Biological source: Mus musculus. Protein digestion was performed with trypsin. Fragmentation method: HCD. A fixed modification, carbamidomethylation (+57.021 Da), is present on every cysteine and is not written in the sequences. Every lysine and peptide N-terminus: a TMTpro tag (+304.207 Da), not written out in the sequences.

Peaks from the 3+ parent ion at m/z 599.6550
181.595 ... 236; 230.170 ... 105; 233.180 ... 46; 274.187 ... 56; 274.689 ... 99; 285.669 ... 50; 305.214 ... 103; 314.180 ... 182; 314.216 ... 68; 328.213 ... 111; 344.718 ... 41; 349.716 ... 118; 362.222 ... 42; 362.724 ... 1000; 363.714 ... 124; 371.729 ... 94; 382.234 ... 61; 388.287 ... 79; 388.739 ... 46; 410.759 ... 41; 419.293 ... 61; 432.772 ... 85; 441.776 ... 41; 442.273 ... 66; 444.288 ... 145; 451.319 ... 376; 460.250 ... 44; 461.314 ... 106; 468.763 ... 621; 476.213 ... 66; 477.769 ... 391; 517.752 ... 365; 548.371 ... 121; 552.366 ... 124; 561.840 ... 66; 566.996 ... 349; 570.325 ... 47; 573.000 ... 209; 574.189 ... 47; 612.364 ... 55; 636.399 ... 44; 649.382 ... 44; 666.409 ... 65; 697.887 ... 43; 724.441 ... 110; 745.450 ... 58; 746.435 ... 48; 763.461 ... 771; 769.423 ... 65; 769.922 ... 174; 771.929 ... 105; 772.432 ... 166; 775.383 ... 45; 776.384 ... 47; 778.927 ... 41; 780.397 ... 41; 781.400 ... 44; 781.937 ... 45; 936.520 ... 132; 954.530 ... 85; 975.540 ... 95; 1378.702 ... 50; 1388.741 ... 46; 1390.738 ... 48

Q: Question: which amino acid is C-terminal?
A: It is lysine (K).

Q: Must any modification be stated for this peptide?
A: Yes, it carries phosphorylation on S4.

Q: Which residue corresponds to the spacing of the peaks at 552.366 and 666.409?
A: The peaks are 114.043 apart, matching asparagine (N) with residue mass 114.043.

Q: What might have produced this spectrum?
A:
1) RPPS(ph)PDPNTK	99%

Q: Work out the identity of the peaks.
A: 305.214 = whole tag, 328.213 = b(3) 2+, 362.724 = b(4)-H3PO4 2+, 382.234 = y(4) 2+, 451.319 = y(1), 461.314 = b(1), 468.763 = b(6)-H3PO4 2+, 517.752 = b(6) 2+, 552.366 = y(2), 566.996 = precursor-H3PO4 3+, 574.189 = internal-PPS(ph)PD, 649.382 = y(3)-NH3, 666.409 = y(3), 724.441 = b(4)-H3PO4, 745.450 = y(4)-H2O, 746.435 = y(4)-NH3, 763.461 = y(4), 936.520 = b(6)-H3PO4, 975.540 = y(6)

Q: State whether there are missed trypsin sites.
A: Missed sites: 0.

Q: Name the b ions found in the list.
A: b1, b3 and b6.